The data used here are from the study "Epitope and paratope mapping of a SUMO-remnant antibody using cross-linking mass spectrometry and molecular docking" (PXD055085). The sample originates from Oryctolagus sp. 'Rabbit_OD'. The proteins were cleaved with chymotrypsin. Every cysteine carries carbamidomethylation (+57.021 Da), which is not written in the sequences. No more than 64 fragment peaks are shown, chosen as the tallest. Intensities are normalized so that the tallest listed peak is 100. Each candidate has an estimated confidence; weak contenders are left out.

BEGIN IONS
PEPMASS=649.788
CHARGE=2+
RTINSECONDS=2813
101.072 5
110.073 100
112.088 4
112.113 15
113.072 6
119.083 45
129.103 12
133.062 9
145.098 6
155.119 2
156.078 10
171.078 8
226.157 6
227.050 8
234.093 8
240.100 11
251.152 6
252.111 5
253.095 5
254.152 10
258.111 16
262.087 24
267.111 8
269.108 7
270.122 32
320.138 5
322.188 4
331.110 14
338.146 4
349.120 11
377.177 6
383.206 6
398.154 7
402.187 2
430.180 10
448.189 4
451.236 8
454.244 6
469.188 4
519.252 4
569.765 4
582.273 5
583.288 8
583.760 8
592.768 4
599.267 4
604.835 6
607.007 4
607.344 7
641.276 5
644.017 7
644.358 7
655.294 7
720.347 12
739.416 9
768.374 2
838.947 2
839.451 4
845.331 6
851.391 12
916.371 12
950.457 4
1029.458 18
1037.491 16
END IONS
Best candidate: TCSVMHEALHN
Reliability: high, 99%
Mods: only the fixed ones; Calculated monoisotopic mass: 1297.5543 Da; Matched intensity: 62%; Backbone bonds with an ion: 10 of 10; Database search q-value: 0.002; Specificity: one end was not made by the enzyme; Residues whose order the peaks leave open: none
Peaks accounted for: 133.062 (y1), 270.122 (y2), 383.206 (y3), 454.244 (y4), 583.288 (y5), 720.347 (y6), 851.391 (y7), 950.457 (y8), 1037.491 (y9), 519.252 (y9++), 599.267 (y10++), 262.087 (b2), 349.120 (b3), 448.189 (b4), 845.331 (b7), 916.371 (b8), 1029.458 (b9), 583.760 (b10++), 252.111 (y2-H2O), 253.095 (y2-NH3), 331.110 (b3-H2O), 430.180 (b4-H2O), 234.093 (a2), 641.276 (prec-NH3++), 251.152 (internal-LH), 267.111 (internal-HE), 269.108 (internal-MH), 320.138 (internal-HEA-H2O), 322.188 (internal-ALH), 338.146 (internal-HEA), 398.154 (internal-MHE), 451.236 (internal-HEAL), 469.188 (internal-MHEA), 110.073 (H immonium)